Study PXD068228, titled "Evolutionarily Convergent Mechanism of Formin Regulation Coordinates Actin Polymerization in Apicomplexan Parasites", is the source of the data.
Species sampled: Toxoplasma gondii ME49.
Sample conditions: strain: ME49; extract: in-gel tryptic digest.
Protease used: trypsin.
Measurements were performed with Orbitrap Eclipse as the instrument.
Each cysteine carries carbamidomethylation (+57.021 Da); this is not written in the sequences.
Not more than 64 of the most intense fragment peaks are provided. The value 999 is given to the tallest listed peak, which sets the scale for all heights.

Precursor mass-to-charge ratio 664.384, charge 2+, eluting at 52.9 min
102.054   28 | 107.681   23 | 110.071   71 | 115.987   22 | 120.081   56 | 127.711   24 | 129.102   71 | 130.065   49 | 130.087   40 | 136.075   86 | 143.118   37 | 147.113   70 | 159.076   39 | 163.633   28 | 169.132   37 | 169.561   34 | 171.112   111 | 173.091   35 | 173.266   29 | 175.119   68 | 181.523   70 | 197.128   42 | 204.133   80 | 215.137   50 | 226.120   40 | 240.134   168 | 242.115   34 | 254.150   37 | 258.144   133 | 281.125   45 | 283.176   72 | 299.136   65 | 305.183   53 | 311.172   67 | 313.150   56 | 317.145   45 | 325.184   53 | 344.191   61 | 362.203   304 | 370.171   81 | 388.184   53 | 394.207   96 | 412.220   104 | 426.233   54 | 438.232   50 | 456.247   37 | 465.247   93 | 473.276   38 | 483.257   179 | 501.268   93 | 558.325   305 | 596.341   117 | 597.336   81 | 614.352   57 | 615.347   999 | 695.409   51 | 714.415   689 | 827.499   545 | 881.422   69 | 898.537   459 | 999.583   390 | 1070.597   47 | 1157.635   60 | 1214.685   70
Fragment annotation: 147.113 y1; 204.133 y2; 305.183 y3; 362.203 y4; 558.325 y6; 615.347 y7; 714.415 y8; 827.499 y9; 898.537 y10; 999.583 y11; 1214.685 y14; 171.112 b2; 258.144 b3; 501.268 b6; 614.352 b7; 129.102 y1-H2O; 130.087 y1-NH3; 344.191 y4-H2O; 597.336 y7-H2O; 240.134 b3-H2O; 311.172 b4-H2O; 412.220 b5-H2O; 483.257 b6-H2O; 596.341 b7-H2O; 695.409 b8-H2O; 143.118 a2; 159.076 internal SA; 169.132 internal PV-CO; 173.091 internal AT; 197.128 internal PV; 254.150 internal VGP; 317.145 internal GSAT
Peptide matches:
1. LGSATALVGPVGTGK, 99%
Modified residues: none
Elemental formula: C58H102N16O19
Theoretical neutral mass: 1326.7507 Da
Matched intensity: 77%
Cleavages seen: 13 of 14
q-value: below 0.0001
Protein: Signal recognition particle domain protein (TGME49_236140, S8ETE6)
Position in protein: 338-352
Stretches of unproven order: P10-V11